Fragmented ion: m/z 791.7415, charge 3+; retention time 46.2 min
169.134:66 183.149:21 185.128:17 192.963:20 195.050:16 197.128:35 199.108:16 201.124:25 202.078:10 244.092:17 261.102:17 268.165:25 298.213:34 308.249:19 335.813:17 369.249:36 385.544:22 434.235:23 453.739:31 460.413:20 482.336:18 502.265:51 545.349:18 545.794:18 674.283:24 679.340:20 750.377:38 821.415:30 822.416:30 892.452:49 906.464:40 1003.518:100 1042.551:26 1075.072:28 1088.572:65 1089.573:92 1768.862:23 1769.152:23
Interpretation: LALALGDENAVSMPVAAAANEAFK
Reliability: 0.90
Could also be: none
Calculated mass: 2372.2046 Da | Error: -0.8 ppm | Intensity explained: 31% | Backbone bonds with an ion: 9 of 23 | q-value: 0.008
Ions assigned:
ion	m/z
b2	185.128
internal PVA	268.165
b3	298.213
b4	369.249
b5	482.336
y6	679.340
y7	750.377
y8	821.415
y8+i	822.416
y9	892.452
y11	1088.572

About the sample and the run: Enzyme: trypsin. Instrument and fragmentation method: Orbitrap Fusion, HCD.